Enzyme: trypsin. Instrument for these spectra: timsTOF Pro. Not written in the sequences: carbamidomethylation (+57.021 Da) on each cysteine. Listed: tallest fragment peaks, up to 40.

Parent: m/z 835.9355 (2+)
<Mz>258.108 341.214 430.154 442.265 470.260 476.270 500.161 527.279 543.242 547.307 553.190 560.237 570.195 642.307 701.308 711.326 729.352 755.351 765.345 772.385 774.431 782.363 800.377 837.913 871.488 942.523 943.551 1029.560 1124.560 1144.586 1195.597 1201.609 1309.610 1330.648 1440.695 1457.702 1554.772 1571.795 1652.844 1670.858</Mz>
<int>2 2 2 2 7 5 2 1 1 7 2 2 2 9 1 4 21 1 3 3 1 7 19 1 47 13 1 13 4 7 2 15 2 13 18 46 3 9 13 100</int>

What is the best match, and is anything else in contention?
VLQEGDSAPNIADLTK (firm, 99%)

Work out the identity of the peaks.
476.27 = y4, 547.31 = y5, 774.43 = y7, 871.49 = y8, 942.52 = y9, 1029.56 = y10, 1144.59 = y11, 1201.61 = y12, 1330.65 = y13, 1571.80 = y15, 341.21 = b3, 470.26 = b4, 527.28 = b5, 642.31 = b6, 729.35 = b7, 800.38 = b8, 1124.56 = b11, 1195.60 = b12, 1440.70 = y14-18, 1554.77 = y15-17, 711.33 = b7-18, 782.36 = b8-18, 442.27 = a4, 772.39 = a8, 1670.86 = precursor, 258.11 = internal QE, 430.15 = internal QEGD

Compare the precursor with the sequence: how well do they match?
The theoretical m/z is 835.9334, which gives an error of +2.5 ppm.

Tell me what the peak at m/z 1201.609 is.
Identity of m/z 1201.609: y12 - the last 12 residues (GDSAPNIADLTK), charge 1+.

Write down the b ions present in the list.
b3, b4, b5, b6, b7, b8, b11 and b12.

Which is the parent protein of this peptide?
Chromosome 6 open reading frame 58 (LOC110529547, A0A060WCI5, Oncorhynchus mykiss), residues 274 to 289.